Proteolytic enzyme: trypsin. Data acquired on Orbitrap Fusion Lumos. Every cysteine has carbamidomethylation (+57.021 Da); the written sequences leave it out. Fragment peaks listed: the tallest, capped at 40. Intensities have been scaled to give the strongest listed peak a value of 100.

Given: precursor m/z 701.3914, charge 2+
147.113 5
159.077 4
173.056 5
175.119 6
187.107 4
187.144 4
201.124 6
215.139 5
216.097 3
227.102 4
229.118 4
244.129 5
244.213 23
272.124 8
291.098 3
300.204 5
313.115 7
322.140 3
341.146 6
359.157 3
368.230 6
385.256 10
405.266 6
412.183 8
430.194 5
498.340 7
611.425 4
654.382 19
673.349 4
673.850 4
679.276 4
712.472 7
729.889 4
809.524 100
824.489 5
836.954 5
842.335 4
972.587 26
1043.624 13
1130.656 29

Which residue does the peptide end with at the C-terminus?
Residue: arginine (R).

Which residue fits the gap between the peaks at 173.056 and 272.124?
The two peaks differ by 99.068; this matches valine (V), residue mass 99.068.

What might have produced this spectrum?
DGVSAYPTILPIR
ID confidence: 99%

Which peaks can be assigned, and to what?
y1 +R 175.119 | y3 +PI 385.256 | y4 +L 498.340 | y5 +I 611.425 | y6 +T 712.472 | y7 +P 809.524 | y7++ 405.266 | y8 +Y 972.587 | y9 +A 1043.624 | y10 +S 1130.656 | b2 +DG 173.056 | b3 +V 272.124 | b4 +S 359.157 | b5 +A 430.194 | y3-NH3 368.230 | b4-H2O 341.146 | b5-H2O 412.183 | a3 244.129 | int. SA 159.077 | int. VS 187.107 | int. TI-CO 187.144 | int. TI 215.139 | int. SAY 322.140

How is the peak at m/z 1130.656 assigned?
The ion y10 accounts for m/z 1130.656: the last 10 residues (SAYPTILPIR), charge 1+.

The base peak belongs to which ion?
Ion: y7. m/z: 809.524. Corresponds to the last 7 residues (PTILPIR), charge 1+.